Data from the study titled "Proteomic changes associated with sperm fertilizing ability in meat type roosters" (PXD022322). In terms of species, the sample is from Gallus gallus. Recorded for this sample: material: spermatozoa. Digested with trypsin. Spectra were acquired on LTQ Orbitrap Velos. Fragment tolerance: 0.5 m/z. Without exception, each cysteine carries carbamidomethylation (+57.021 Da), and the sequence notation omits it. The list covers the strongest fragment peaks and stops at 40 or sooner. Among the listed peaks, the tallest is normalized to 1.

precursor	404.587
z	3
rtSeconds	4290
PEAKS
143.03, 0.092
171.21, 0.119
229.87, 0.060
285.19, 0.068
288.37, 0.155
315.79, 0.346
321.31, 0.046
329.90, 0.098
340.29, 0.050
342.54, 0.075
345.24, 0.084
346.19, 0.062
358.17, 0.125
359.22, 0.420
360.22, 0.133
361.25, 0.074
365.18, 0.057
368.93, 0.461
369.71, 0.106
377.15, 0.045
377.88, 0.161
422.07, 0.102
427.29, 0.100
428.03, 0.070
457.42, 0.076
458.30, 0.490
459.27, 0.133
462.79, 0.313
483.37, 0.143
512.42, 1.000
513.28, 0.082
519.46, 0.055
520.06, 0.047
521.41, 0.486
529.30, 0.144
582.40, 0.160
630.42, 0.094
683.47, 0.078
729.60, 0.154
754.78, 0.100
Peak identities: y(11)-H2O++ or y(5)-NH3 at 512.42, y(4) at 458.30, y(11)++ at 521.41, b(9)-H2O++ at 368.93, y(3) at 359.22, y(6)++ at 315.79, b(11)++ at 462.79, b(9)++ at 377.88, b(7) at 582.40, y(2) at 288.37, y(7) at 729.60, y(5) at 529.30, b(6) at 483.37, y(3) isotope at 360.22, y(4) isotope at 459.27, b(2) at 171.21, y(8)++ at 422.07, b(10)++ at 427.29, y(6) at 630.42, a(2) at 143.03, b(8) at 683.47, y(9)++ at 457.42, y(4)++ at 229.87, y(7)++ at 365.18, b(12)++ at 519.46
Proposed sequence: GLGAAIVTAVALR, probability 99%
Mods: none | Molecular formula: C54H98N16O15 | Matched intensity: 83% | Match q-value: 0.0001 | Measured neutral mass: 1210.739 Da